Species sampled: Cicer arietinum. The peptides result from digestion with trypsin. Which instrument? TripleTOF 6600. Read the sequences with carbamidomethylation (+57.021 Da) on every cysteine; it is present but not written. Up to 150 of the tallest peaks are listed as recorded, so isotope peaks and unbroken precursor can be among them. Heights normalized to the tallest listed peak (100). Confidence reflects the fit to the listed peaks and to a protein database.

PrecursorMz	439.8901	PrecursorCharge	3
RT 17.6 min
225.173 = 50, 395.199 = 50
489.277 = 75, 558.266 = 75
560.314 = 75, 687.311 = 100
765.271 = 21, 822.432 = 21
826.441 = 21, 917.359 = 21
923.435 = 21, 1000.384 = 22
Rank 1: HIGSYEAAQSVR
Match confidence: 90%
Modified residues: none
Chemical formula: C56H88N18O19
Precursor mass error: +0.9 ppm
Protein match: Kinesin-like protein KIN-5D (LOC101495697, A0A1S2XC24)
Location: 1032-1043
Species: Cicer arietinum
Precursor neutral mass: 1316.648 Da
Order taken from the database: H1-S4, Q9-R12
Peak annotations: 489.277 y4, 560.314 y5, 395.199 b4, 558.266 b5, 687.311 b6